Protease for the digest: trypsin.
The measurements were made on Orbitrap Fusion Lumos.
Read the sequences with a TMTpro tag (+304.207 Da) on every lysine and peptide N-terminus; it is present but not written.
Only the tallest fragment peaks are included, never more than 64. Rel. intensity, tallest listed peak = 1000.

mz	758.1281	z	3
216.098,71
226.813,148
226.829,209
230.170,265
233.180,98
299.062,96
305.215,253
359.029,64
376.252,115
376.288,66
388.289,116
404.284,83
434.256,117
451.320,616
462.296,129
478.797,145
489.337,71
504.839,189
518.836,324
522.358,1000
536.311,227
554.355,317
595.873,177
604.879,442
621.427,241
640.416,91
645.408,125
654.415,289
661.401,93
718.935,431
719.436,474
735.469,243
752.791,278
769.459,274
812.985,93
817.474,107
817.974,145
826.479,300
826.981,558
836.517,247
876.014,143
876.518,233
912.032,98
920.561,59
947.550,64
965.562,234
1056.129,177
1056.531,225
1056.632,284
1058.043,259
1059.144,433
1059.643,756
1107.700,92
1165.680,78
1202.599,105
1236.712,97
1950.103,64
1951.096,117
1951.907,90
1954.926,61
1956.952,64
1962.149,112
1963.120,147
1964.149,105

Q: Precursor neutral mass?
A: 2271.362 Da, i.e. (m/z − 1.00728) × 3.

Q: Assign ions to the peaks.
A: 451.320 is y1; 522.358 is y2; 621.427 is y3; 735.469 is y4; 836.517 is y5; 965.562 is y6; 1165.680 is y8; 1236.712 is y9; 434.256 is b1; 462.296 is b3²⁺; 518.836 is b4²⁺; 1107.700 is b5; 554.355 is b5²⁺; 604.879 is b6²⁺; 654.415 is b7²⁺; 718.935 is b8²⁺; 769.459 is b9²⁺; 826.479 is b10²⁺; 876.014 is b11²⁺; 947.550 is y6-H2O; 595.873 is b6-H2O²⁺; 645.408 is b7-H2O²⁺; 817.474 is b10-H2O²⁺; 817.974 is b10-NH3²⁺; 216.098 is int TN; 305.215 is cleaved tag; 719.436 is b8²⁺ 13C; 826.981 is b10²⁺ 13C; 876.518 is b11²⁺ 13C

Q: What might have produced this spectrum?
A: EKGIATVETNVAK
Confidence: 99%
Close rivals: none

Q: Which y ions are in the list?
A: y1, y2, y3, y4, y5, y6, y8 and y9.

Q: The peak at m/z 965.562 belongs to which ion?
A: For m/z 965.562, the assignment is y6: the last 6 residues (ETNVAK), charge 1+.

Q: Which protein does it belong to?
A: MaoC family protein (maoC, Q6MPS9), residues 104 to 116.